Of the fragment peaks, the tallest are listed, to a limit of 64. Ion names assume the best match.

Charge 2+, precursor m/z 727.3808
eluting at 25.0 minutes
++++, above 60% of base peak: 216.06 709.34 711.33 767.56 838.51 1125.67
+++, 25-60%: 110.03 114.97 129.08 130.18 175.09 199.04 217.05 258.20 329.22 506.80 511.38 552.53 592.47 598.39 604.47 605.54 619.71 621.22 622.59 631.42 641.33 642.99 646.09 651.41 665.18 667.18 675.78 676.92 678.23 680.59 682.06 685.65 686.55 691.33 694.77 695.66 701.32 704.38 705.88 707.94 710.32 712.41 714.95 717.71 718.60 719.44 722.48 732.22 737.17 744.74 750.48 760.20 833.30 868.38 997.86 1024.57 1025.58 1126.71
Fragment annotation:
511.38 y4
767.56 y6 +QQ
838.51 y7 +A
1024.57 y8 +W
1125.67 y9 +T
216.06 b2 +TN
329.22 b3 +L
258.20 y2-NH3
199.04 b2-NH3
598.39 b5-H2O
718.60 precursor-H2O++
110.03 immonium H
1025.58 y8 iso1
1126.71 y9 iso1
Best candidate: TNLTWAQQHVQK (99%)
PTMs: none; Molecular formula: C64H100N20O19; Mass error: -0.2 ppm; Intensity explained: 25%; Backbone bonds with an ion: 6 of 11; Source protein: Uncharacterized protein (TGME49_219710, S8FZD4); Location: 1847-1858; Observed mass: 1452.747 Da

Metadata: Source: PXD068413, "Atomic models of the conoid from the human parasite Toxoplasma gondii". Origin (species): Toxoplasma gondii. Proteins were subjected to digestion with trypsin. Note that the instrument was Orbitrap Eclipse. MS2 resolution: low (0.5 m/z tolerance).